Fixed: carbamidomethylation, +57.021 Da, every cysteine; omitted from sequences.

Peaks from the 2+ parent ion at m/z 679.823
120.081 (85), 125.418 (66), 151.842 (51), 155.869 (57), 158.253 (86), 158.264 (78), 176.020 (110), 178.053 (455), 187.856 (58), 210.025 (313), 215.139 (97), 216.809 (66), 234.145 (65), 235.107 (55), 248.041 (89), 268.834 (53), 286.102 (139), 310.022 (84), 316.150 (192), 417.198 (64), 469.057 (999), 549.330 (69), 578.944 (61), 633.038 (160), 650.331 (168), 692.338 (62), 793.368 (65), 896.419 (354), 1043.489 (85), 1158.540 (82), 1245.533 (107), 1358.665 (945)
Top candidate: LSDFGFCAQVSK, near certain
Modifications: only the fixed ones | Chemical formula: C60H91N15O19S | Theoretical neutral mass: 1357.6336 Da | Intensity explained: 19% | Bond coverage: 6 of 11 | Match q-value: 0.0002 | Observed mass: 1357.631 Da | Residues whose order the peaks leave open: G5-F6, C7-V10, S11-K12
Peak labels: y8 (896.419), b3 (316.150), y11 (1245.533), y9 (1043.489), imm F (120.081), y10 (1158.540), y2 (234.145), y6 (692.338)

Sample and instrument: The specimen is from Homo sapiens. Conditions of this sample: strain: HEK293; material: nuclear extract; extract: biotinylated RNA oligonucleotide pull-down. The proteins were cleaved with trypsin. Analysis was carried out on Q Exactive. Fragment m/z values are singly charged equivalents where a charge could be assigned, and as recorded otherwise.